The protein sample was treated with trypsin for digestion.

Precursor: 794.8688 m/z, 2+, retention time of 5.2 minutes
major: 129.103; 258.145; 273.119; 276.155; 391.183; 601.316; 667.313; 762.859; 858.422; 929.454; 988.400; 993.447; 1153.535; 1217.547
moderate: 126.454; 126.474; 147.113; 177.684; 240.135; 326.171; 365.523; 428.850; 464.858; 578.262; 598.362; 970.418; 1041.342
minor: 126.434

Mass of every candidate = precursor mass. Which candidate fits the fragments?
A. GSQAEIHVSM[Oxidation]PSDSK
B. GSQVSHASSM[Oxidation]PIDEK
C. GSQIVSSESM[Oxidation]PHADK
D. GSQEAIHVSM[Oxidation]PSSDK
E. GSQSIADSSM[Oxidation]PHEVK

B, peptide GSQVSHASSM[Oxidation]PIDEK. Number of matched b and y ions: 3 for A, 9 for B, 2 for C, 3 for D and 2 for E.

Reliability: 0.99
What each peak is:
129.103 → y1-H2O
147.113 → y1
258.145 → y2-H2O
273.119 → b3
276.155 → y2
326.171 → PID internal
391.183 → y3
578.262 → b6-H2O
601.316 → y5
667.313 → b7
858.422 → y8-CH4SO
929.454 → y9-CH4SO
970.418 → b10-H2O
988.400 → b10
993.447 → y9
1217.547 → y11